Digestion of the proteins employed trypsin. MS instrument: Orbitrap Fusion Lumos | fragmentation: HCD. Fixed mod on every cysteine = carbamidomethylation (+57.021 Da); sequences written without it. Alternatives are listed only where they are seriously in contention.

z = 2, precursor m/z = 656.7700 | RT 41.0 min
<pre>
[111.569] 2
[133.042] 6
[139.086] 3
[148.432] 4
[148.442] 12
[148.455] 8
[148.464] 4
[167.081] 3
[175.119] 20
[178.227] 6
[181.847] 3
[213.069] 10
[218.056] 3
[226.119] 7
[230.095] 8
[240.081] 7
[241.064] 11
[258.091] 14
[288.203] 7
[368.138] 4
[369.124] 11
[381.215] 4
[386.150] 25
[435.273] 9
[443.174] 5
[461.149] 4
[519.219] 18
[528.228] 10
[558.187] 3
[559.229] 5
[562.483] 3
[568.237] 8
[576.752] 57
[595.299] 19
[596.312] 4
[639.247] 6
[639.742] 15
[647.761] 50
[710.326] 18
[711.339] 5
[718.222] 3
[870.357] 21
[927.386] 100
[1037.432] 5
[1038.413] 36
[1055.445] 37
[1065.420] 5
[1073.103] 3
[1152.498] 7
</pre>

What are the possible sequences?
#1 CPQGCDCFIR 99%

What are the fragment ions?
927.386 -> y7, 576.752 -> y9++, 647.761 -> p-H2O++, 1055.445 -> y8, 1038.413 -> y8-NH3, 386.150 -> b3, 870.357 -> y6, 175.119 -> y1, 595.299 -> y4, 710.326 -> y5, 519.219 -> y8-H2O++, 258.091 -> b2, 369.124 -> b3-NH3, 528.228 -> y8++, 435.273 -> y3, 568.237 -> y9-NH3++, 230.095 -> a2, 1152.498 -> y9, 240.081 -> b2-H2O, 288.203 -> y2, 226.119 -> PQ internal, 133.042 -> a1, 1037.432 -> y8-H2O, 443.174 -> b4, 368.138 -> b3-H2O, 461.149 -> QGCD internal, 718.222 -> b6

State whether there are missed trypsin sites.
Count: 0.